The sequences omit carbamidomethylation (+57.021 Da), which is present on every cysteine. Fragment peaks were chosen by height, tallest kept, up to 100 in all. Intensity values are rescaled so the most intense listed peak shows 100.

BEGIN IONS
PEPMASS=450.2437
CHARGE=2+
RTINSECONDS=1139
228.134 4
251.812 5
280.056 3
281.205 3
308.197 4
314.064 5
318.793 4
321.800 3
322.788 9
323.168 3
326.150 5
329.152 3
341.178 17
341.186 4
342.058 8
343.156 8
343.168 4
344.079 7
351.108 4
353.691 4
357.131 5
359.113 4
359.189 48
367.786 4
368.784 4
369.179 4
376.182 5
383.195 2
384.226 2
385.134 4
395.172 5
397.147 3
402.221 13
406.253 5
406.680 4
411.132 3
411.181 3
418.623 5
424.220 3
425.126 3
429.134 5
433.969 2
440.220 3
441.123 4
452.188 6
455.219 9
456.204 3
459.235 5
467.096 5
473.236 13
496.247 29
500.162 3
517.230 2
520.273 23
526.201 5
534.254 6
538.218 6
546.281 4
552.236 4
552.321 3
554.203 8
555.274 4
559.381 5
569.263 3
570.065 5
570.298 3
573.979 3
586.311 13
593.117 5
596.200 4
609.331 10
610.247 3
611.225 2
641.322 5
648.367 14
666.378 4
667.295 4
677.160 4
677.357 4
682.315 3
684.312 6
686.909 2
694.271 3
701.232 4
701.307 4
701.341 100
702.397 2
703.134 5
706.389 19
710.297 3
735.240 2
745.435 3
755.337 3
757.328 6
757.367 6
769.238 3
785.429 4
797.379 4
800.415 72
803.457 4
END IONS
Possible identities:
1. VVDLNPDK (almost certain)
Elemental formula: C39H66N10O14; Precursor mass error: -3.5 ppm; Share of listed intensity explained: 39%; Bonds covered: 5 of 7; Neutral mass: 898.473 Da; Residues the ladder does not order: P6-K8
Interpreted peaks: y6 at 701.34, y7 at 800.42, y3 at 359.19, y3-H2O at 341.18, y4 at 473.24, y5 at 586.31, y4-H2O at 455.22, internal DLN at 343.16, y6-NH3 at 684.31, y4-NH3 at 456.20

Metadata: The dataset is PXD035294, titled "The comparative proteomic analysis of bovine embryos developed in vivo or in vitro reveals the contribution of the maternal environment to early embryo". In terms of species, the sample is from Bos taurus. The peptides come from proteins digested with trypsin. The instrument was timsTOF.